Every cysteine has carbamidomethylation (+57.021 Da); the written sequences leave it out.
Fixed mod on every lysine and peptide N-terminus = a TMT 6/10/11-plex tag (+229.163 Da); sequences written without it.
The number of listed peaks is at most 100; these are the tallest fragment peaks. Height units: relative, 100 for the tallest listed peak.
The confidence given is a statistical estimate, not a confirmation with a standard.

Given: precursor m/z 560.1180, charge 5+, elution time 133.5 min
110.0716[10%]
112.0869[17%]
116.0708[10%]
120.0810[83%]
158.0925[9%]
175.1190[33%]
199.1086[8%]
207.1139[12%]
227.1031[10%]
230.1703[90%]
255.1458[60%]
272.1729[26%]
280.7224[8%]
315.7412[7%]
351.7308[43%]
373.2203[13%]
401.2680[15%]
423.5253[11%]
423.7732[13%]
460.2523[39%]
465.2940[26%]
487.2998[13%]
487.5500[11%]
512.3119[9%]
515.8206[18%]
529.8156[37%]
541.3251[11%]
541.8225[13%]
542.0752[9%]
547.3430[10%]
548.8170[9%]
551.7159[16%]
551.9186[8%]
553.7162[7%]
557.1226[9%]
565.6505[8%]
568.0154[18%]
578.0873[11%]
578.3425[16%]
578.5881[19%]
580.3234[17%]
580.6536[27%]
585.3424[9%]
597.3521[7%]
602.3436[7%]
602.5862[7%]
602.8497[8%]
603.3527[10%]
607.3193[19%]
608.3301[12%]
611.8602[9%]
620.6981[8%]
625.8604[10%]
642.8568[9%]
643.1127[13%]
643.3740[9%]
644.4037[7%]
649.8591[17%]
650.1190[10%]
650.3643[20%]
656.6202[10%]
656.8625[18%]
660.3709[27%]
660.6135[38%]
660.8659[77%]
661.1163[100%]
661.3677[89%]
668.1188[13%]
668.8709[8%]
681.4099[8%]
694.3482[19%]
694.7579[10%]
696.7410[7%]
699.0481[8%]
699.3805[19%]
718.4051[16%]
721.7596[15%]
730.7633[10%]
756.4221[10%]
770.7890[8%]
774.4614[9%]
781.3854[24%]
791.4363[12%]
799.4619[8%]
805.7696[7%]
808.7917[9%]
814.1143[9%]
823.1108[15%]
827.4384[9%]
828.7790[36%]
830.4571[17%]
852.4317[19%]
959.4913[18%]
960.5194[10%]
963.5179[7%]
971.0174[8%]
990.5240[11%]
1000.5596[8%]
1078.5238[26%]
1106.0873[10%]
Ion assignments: 112.09 = immonium R-NH3 | 120.08 = immonium F | 158.09 = y1-NH3+ | 175.12 = y1+ | 230.17 = whole tag | 255.15 = y2-NH3+ | 272.17 = y2+ | 351.73 = b2++ | 373.22 = y3+ | 401.27 = b3++ | 460.25 = y4+ | 465.29 = b4++ | 529.82 = b5++ | 580.32 = y13+++ | 580.65 = y13+++ 13C | 603.35 = b6++ | 607.32 = y5+ | 681.41 = b7++ | 694.35 = y6+ | 699.05 = y16+++ | 699.38 = y16+++ 13C | 718.41 = y11++ | 730.76 = b13+++ | 781.39 = y7+ | 808.79 = b15+++ | 852.43 = y8+ | 1078.52 = y10+
Call: KDVQEFRKPEASSFSTPR
Confidence in the match: secure
PTMs: only the fixed ones
Formula: C116[13C]12H205N30[15N]3O36
Precursor mass error: -0.1 ppm
Intensity explained: 40%
Protein: Ribosomal L1 domain-containing protein 1 (Rsl1d1, Q8BVY0)
Organism: Mus musculus
Observed mass: 2795.554 Da
Residues whose order the peaks leave open: K1-D2, P9-E10

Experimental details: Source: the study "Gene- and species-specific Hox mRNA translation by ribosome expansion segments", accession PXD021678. The analysed material came from Mus musculus. Digestion: trypsin. Mass spectrometer LTQ Orbitrap Elite, fragmentation HCD.